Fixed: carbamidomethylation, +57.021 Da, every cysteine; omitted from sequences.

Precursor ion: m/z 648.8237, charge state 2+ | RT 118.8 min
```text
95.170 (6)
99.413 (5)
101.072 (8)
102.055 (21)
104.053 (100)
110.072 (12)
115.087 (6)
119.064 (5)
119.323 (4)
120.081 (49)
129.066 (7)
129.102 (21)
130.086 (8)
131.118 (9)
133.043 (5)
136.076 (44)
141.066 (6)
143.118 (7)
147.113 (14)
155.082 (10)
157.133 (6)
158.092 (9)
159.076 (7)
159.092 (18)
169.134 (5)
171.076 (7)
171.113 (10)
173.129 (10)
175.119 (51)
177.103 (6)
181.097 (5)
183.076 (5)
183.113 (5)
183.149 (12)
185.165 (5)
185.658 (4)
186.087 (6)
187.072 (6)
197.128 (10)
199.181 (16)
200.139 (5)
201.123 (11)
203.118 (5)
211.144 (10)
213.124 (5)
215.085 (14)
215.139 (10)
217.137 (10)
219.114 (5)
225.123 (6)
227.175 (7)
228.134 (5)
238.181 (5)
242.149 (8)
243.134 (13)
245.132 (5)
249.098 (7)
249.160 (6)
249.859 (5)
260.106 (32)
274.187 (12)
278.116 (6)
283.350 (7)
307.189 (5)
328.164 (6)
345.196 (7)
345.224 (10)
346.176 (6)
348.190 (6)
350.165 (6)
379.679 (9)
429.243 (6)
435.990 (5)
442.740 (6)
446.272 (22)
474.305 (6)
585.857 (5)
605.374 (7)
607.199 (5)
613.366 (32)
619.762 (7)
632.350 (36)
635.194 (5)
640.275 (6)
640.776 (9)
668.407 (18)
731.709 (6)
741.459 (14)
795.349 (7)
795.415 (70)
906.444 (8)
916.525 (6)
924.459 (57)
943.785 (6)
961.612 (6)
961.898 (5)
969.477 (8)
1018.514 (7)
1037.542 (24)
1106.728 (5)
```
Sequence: AGMLEYWTGLR
Confidence: 99%
PTMs: none
Precursor error: -0.3 ppm
Backbone bonds with an ion: 8 of 10
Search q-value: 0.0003
Peak assignments:
101.07: a2
102.06: imm(E)
104.05: imm(M)
129.07: b2
136.08: imm(Y)
141.07: int. TG-18
143.12: int. GL-28
158.09: y1-17
159.08: int. TG
159.09: imm(W)
171.11: int. GL
175.12: y1
215.14: int. LE-28
217.14: int. ML-28
225.12: int. LE-18
243.13: int. LE
245.13: int. ML
260.11: b3
345.22: y3
429.24: y4-17
446.27: y4
632.35: y5
795.42: y6
906.44: y7-18
924.46: y7
1037.54: y8

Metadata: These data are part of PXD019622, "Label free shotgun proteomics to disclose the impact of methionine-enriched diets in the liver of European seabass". The specimen is from Dicentrarchus labrax. Sample details: material: liver; time: 85 days of feeding. The protease used was trypsin. Acquisition was done on Q Exactive.